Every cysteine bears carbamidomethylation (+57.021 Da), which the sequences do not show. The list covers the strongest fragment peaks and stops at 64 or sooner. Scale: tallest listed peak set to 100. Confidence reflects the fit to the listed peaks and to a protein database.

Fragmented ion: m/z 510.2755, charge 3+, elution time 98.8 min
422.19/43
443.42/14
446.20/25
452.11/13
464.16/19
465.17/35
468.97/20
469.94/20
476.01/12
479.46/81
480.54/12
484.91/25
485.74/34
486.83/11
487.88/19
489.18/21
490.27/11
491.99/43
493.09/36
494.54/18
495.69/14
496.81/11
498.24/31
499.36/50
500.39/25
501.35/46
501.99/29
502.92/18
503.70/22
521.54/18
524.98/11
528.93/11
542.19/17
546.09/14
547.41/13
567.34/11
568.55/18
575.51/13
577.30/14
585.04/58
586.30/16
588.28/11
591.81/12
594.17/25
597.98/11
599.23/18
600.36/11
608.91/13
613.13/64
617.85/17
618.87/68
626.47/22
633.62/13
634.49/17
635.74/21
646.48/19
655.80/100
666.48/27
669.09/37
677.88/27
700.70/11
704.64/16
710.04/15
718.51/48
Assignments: 446.20: y5 | 485.74: b9^2+ | 634.49: b12^2+ +ILA
Best hit: SSEELPVDIILASVG
Probability: 60%
Runners-up: something unlisted (confidence 40%)
Neutral mass: 1527.805 Da

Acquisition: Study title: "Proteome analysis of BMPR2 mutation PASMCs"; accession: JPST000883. The analysed material came from Mus musculus. Sample details: material: pulmonary artery smooth muscle cells; genotype: BMPR2 mutant, PERK conditional knockout; treatment: hypoxia. The digesting enzyme was trypsin. Instrument: Orbitrap Fusion ETD. MS2 resolution: low (0.5 m/z tolerance).